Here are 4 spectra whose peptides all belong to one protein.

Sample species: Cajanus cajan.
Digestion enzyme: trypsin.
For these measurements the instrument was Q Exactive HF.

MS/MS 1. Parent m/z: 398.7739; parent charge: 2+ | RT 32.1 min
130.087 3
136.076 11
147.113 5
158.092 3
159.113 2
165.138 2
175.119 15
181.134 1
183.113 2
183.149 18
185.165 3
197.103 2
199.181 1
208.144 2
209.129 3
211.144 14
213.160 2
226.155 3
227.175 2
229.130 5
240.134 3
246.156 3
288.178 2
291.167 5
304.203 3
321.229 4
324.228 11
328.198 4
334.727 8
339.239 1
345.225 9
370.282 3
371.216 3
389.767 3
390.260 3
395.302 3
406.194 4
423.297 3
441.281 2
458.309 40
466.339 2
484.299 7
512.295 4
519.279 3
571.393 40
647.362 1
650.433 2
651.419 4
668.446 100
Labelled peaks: 175.119 y1, 246.156 y2, 345.225 y3, 458.309 y4, 571.393 y5, 668.446 y6, 334.727 y6++, 226.155 b2, 339.239 b3, 158.092 y1-NH3, 229.130 y2-NH3, 328.198 y3-NH3, 441.281 y4-NH3, 651.419 y6-NH3, 208.144 b2-H2O, 209.129 b2-NH3, 321.229 b3-H2O, 389.767 precursor-H2O++, 390.260 precursor-NH3++, 183.149 int(PL-CO), 185.165 int(LV-CO), 199.181 int(LL-CO), 211.144 int(PL), 213.160 int(LV), 227.175 int(LL), 324.228 int(PLL), 423.297 int(PLLV)
Plausible peptides:
#1 KPLLVAR (0.99)
Looks chimeric with: GRGQIYLDGSK, 3+, precursor 398.55. Ions: 147.113 y1, 291.167 y3, 406.194 y4, 512.295 b5, 519.279 y5

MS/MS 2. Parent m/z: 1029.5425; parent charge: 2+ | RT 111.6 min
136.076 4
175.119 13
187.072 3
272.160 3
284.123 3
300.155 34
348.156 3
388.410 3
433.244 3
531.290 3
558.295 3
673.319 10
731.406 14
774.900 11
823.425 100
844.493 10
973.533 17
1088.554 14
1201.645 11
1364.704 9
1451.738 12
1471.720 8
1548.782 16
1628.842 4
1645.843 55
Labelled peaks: 175.119 y1, 531.290 y4, 731.406 y6, 844.493 y7, 973.533 y8, 1088.554 y9, 1201.645 y10, 1364.704 y11, 1451.738 y12, 1548.782 y13, 774.900 y13++, 1645.843 y14, 823.425 y14++, 187.072 b2, 300.155 b3, 272.160 a3, 348.156 int(PSY), 558.295 int(PPSYL), 673.319 int(PPSYLD), 136.076 Y immonium
Plausible peptides:
#1 ADLIPPSYLDELSLLQDR (0.99)

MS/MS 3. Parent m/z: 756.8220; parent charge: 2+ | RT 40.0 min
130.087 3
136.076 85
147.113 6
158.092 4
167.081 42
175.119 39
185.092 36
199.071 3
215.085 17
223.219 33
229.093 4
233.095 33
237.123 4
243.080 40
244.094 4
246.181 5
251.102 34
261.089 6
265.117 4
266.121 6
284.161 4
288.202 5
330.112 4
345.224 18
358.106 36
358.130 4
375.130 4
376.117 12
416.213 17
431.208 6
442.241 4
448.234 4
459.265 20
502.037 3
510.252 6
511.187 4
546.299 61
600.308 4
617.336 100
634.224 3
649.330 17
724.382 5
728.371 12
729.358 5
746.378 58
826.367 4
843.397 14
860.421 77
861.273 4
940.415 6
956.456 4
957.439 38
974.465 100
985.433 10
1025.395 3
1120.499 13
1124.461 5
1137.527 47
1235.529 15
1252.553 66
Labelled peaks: 175.119 y1, 288.202 y2, 345.224 y3, 459.265 y4, 546.299 y5, 617.336 y6, 746.378 y7, 860.421 y8, 974.465 y9, 1137.527 y10, 1252.553 y11, 261.089 b2, 376.117 b3, 158.092 y1-NH3, 442.241 y4-NH3, 600.308 y6-NH3, 728.371 y7-H2O, 729.358 y7-NH3, 843.397 y8-NH3, 956.456 y9-H2O, 957.439 y9-NH3, 1120.499 y10-NH3, 1235.529 y11-NH3, 243.080 b2-H2O, 358.106 b3-H2O, 233.095 a2, 229.093 int(NN), 244.094 int(NE), 136.076 Y immonium
Plausible peptides:
#1 EMDYNNEASNGIR (0.99)

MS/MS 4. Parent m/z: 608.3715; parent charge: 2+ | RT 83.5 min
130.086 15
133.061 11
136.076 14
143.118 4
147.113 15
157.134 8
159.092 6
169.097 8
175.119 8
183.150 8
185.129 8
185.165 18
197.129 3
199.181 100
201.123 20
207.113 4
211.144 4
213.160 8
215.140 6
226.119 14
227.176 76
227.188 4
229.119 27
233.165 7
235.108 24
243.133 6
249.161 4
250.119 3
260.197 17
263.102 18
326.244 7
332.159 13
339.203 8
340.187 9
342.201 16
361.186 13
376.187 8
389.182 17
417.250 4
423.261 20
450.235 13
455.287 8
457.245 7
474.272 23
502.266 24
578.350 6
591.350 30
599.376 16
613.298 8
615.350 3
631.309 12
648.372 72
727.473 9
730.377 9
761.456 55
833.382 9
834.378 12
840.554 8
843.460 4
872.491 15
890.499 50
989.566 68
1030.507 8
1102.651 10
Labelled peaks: 147.113 y1, 260.197 y2, 423.261 y3, 591.350 y5, 648.372 y6, 761.456 y7, 890.499 y8, 989.566 y9, 1102.651 y10, 227.176 b2, 326.244 b3, 455.287 b4, 130.086 y1-NH3, 872.491 y8-H2O, 199.181 a2, 169.097 int(PA), 185.165 int(LV-CO), 201.123 int(VE-CO), 207.113 int(AY-CO), 213.160 int(LV), 215.140 int(EL-CO), 226.119 int(GPA), 229.119 int(VE), 235.108 int(AY), 243.133 int(EL), 332.159 int(PAY), 339.203 int(LGPA), 342.201 int(LVE), 389.182 int(GPAY), 136.076 Y immonium
Plausible peptides:
#1 ILVELGPAYIK (0.99)

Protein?
Protein kinase domain-containing protein (KK1_014808, A0A151SX66).

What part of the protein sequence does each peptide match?
KPLLVAR (82-88), ILVELGPAYIK (103-113), ADLIPPSYLDELSLLQDR (122-139), EMDYNNEASNGIR (243-255).

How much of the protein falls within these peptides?
49 out of 698 residues (7%).